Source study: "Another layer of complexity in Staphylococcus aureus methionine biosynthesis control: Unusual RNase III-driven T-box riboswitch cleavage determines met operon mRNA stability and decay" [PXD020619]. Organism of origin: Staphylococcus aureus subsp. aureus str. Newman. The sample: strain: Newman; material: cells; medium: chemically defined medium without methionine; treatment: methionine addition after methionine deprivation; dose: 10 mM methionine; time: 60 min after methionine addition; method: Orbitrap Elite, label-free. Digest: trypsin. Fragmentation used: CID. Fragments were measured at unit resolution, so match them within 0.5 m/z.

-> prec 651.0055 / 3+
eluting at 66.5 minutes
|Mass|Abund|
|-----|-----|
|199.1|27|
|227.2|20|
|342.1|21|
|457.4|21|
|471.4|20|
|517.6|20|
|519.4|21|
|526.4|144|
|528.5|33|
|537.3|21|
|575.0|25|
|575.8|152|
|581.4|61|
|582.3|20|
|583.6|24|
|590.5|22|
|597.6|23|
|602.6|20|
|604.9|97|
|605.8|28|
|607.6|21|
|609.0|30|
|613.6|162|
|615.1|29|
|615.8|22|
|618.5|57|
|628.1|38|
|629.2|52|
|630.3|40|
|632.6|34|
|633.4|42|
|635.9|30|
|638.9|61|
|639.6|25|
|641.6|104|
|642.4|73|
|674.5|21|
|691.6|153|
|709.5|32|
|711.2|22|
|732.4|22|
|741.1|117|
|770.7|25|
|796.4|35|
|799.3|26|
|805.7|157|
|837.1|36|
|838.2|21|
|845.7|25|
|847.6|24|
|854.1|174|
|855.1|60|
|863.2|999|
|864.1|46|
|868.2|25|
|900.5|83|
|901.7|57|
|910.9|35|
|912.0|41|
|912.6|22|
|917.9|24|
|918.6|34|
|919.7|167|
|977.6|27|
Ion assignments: 227.2 (b(2)+), 342.1 (b(3)+), 526.4 (y(9)++), 575.8 (y(15)+++), 581.4 (y(5)+), 582.3 (y(5)+ iso1), 613.6 (y(16)+++ or b(11)-NH3++), 691.6 (y(12)++), 709.5 (y(6)+), 741.1 (y(13)++), 805.7 (y(14)++), 854.1 (y(15)-H2O++), 863.2 (y(15)++), 900.5 (b(8)+), 901.7 (b(8)+ iso1), 919.7 (y(16)++)
Top candidate: ILDEVSKDLNDKYSPSK
Est. probability: 99%
Modifications: none
Monoisotopic mass: 1949.9946 Da
Precursor mass error: +0.0 ppm
Bond coverage: 8 of 16
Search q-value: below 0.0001
Source protein: Capsular polysaccharide type 5 biosynthesis protein cap5A (cap5A, P95695)
Residues: 86-102
Observed mass: 1949.995 Da